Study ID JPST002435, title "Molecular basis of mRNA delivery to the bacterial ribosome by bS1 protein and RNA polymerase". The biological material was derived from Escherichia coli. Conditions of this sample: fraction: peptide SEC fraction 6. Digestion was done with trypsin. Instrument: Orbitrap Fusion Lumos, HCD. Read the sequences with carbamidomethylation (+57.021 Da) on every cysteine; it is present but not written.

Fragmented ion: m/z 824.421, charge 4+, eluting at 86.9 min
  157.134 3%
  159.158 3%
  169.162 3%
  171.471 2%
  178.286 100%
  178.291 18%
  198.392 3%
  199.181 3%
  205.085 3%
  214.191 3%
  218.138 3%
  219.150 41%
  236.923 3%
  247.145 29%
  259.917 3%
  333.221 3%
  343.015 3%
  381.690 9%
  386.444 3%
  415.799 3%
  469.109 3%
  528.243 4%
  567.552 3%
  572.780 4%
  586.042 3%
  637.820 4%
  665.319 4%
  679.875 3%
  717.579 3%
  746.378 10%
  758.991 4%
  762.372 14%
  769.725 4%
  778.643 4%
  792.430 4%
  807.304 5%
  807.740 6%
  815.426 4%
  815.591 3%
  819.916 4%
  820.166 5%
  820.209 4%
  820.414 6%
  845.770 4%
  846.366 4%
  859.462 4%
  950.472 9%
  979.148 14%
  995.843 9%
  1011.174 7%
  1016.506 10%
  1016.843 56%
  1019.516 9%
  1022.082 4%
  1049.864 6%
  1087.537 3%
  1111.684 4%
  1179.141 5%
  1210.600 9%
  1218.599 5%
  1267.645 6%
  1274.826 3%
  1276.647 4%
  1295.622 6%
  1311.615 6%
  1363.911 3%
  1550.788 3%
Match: FVLSN[Deamidated]GHGSMLIYSLLHLTGYDLPM[Oxidation]EELK
Conf.: more likely than not
Measured neutral mass: 3293.655 Da
Identified fragments: y27(3+) (1016.84) | a2 (219.15) | b2 (247.15) | y6 (762.37) | y26(3+) (979.15) | b22(2+) (1210.60) | y17(2+) (1019.52) | y6(2+) (381.69) | y28(3+) (1049.86) | precursor-NH3(4+) 13C (820.41) | y11 (1311.62) | precursor-NH3(4+) (820.17) | precursor-H2O(4+) (819.92) | b11(2+) (572.78) | y5 (665.32)